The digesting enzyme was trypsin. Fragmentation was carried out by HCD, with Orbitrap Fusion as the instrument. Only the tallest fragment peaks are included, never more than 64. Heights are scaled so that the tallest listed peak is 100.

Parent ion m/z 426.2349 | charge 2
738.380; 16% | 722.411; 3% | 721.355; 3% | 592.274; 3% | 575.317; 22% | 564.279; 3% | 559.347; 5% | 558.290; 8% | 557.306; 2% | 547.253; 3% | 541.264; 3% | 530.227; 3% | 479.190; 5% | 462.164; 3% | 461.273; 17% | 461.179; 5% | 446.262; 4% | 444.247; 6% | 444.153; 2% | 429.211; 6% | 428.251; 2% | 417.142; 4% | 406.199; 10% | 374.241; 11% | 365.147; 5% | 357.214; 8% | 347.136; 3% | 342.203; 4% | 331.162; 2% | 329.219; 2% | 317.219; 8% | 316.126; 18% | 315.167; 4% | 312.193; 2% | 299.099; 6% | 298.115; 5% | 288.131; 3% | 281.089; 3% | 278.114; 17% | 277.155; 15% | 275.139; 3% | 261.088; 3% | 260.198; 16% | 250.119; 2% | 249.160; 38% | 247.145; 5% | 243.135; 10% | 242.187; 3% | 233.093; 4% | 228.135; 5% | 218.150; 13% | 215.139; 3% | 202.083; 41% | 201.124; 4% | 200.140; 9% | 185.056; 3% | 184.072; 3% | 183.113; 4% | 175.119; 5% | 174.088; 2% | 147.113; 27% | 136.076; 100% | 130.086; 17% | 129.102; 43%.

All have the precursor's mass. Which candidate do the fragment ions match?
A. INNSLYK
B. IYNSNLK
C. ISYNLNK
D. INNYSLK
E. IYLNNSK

Option: B; peptide: IYNSNLK. b and y ions matched to peaks: 4 for A, 8 for B, 4 for C, 5 for D and 4 for E.

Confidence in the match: near certain, 99%
Assigned peaks: 147.113 (y1), 260.198 (y2), 374.241 (y3), 461.273 (y4), 575.317 (y5), 738.380 (y6), 277.155 (b2), 592.274 (b5), 129.102 (y1-18), 130.086 (y1-17), 242.187 (y2-18), 357.214 (y3-17), 444.247 (y4-17), 557.306 (y5-18), 558.290 (y5-17), 721.355 (y6-17), 249.160 (a2), 564.279 (a5), 174.088 (int. NS-28), 184.072 (int. NS-18), 200.140 (int. NL-28), 202.083 (int. NS), 228.135 (int. NL), 250.119 (int. YN-28), 278.114 (int. YN), 298.115 (int. NSN-18), 315.167 (int. SNL), 316.126 (int. NSN), 347.136 (int. YNS-18), 365.147 (int. YNS), 429.211 (int. NSNL), 479.190 (int. YNSN), 136.076 (Imm-Y)
Probably co-isolated: KYLEVAK, charge 2, m/z 425.76; its peaks: 218.150 (y2), 317.219 (y3), 446.262 (y4), 559.347 (y5), 722.411 (y6)